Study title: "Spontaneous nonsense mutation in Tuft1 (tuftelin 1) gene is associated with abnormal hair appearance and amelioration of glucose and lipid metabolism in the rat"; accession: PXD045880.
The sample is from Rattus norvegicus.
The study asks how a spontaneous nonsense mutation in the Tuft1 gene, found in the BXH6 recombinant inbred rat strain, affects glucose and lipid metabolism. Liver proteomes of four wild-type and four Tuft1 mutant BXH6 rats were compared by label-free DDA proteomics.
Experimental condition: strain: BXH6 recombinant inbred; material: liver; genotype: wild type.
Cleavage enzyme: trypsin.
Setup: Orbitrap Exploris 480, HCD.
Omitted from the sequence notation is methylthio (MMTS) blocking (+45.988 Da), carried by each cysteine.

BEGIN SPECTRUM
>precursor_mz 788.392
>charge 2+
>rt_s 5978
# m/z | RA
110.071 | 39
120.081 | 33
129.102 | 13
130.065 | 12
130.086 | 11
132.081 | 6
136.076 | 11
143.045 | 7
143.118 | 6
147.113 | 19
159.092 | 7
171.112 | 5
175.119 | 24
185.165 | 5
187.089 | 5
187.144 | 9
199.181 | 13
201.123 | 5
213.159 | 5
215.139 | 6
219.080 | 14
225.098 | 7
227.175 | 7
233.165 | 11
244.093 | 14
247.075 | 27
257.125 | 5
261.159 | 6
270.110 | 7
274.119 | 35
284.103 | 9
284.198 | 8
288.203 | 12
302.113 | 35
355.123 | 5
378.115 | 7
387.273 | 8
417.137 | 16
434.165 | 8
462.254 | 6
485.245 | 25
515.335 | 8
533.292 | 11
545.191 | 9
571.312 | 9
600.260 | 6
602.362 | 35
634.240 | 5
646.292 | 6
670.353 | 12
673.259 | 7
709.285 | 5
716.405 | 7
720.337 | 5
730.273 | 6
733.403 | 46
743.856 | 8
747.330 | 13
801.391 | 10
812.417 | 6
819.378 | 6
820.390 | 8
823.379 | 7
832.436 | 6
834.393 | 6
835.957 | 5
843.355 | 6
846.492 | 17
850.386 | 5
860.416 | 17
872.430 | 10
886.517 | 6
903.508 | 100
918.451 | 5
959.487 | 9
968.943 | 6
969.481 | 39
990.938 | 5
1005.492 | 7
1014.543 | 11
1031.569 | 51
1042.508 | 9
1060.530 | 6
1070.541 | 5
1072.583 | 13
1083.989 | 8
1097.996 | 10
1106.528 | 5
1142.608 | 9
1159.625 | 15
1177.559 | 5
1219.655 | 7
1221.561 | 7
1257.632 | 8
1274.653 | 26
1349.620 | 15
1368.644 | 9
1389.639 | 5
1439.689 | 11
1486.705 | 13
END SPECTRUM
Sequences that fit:
1) DWDQQGLMSQVLR, probability 90%
Molecular formula: C67H106N20O22S; Intensity explained: 44%; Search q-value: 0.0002; Observed mass: 1574.769 Da
Fragment annotation: 143.118 internal GL-CO | 159.092 immonium W | 171.112 internal GL | 175.119 y1 | 185.165 internal VL-CO | 213.159 internal VL | 219.080 internal MS | 244.093 internal DQ | 257.125 internal QQ | 274.119 a2 | 284.103 b2-H2O | 288.203 y2 | 302.113 b2 | 387.273 y3 | 417.137 b3 | 515.335 y4 | 571.312 y10-H2O^2 | 602.362 y5 | 673.259 b5 | 730.273 b6 | 733.403 y6 | 843.355 b7 | 846.492 y7 | 903.508 y8 | 1014.543 y9-NH3 | 1031.569 y9 | 1142.608 y10-NH3 | 1159.625 y10 | 1257.632 y11-NH3 | 1274.653 y11